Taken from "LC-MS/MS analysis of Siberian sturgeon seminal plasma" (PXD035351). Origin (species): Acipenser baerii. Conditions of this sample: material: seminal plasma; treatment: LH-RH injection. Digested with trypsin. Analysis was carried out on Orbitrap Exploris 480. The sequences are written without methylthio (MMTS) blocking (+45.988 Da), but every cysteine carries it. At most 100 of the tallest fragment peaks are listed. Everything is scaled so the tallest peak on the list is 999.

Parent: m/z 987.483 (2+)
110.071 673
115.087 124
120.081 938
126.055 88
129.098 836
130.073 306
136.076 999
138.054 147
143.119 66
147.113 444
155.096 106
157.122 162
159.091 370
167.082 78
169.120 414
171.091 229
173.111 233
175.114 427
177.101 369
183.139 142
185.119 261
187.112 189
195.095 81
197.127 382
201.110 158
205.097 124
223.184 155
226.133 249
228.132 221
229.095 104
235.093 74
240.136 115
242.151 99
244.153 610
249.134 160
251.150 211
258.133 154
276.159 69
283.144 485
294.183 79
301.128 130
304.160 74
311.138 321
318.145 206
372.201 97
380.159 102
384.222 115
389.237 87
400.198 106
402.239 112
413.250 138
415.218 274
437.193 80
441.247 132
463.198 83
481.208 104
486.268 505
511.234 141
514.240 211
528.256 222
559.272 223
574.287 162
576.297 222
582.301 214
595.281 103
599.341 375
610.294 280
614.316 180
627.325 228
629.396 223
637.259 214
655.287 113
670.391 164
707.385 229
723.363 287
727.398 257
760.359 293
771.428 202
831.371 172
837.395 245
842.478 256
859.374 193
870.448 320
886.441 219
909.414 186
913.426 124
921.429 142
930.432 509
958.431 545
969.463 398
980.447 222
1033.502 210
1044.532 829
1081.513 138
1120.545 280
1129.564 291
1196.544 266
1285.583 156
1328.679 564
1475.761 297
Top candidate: YFSTFGNLSN[Deamidated]ATAIAGNPK
Certainty: very likely, 95%
Intensity explained: 30%; Bonds covered: 10 of 18; Protein match: Hemoglobin subunit rho-like (HBB, A0AAD8D413); Protein positions: 42-60
Ion assignments: 136.076 immonium Y | 120.081 immonium F | 1044.532 y11 | 1328.679 y14 | 930.432 b8 | 486.268 y5 | 283.144 a2 | 147.113 y1 | 599.341 y6 | 311.138 b2 | 1475.761 y15 | 842.478 y9 | 627.325 y13-H2O++ | 771.428 y8 | 670.391 y7 | 913.426 b8-NH3 | 481.208 b4-H2O | 380.159 b3-H2O | 242.151 internal-IAG